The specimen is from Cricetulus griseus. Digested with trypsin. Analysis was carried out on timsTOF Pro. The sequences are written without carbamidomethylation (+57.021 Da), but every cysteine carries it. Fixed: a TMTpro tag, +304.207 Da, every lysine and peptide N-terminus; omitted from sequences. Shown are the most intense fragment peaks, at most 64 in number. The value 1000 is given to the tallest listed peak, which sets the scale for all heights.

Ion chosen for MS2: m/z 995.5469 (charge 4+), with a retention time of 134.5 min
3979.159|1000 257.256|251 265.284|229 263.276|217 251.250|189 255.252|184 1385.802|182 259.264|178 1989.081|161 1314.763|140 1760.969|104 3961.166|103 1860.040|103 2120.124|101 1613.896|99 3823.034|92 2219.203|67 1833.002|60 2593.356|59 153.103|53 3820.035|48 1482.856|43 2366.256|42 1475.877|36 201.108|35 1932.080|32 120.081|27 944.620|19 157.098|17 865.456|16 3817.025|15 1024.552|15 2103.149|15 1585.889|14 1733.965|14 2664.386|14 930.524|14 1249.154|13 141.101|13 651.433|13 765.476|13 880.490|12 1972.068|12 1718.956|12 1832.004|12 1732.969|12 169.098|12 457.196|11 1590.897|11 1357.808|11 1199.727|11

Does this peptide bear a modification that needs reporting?
No, there is none to report.

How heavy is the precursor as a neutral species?
The expression (m/z − 1.00728) × 4 evaluates to 3978.158 Da.

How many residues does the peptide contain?
Number of residues: 28.

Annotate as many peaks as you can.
[(651.43, "y3"), (765.48, "y4"), (1475.88, "y7"), (1590.90, "y8"), (1718.96, "y9"), (1833.00, "y10"), (1932.08, "y11"), (1989.08, "y12"), (2120.12, "y13"), (2219.20, "y14"), (2366.26, "y15"), (1249.15, "y16^2"), (865.46, "y17^3"), (944.62, "b6"), (1199.73, "b9"), (1314.76, "b10"), (1385.80, "b11"), (1482.86, "b12"), (1613.90, "b13"), (1760.97, "b14"), (1860.04, "b15"), (930.52, "b15^2"), (1024.55, "b17^2"), (1972.07, "y12-NH3"), (1357.81, "a11"), (1732.97, "a14"), (3979.16, "parent"), (120.08, "imm(F)"), (1733.97, "a14 13C")]

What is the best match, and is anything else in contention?
RVIISAPSADAPMFVMGVNQDKYDNSLK - 0.99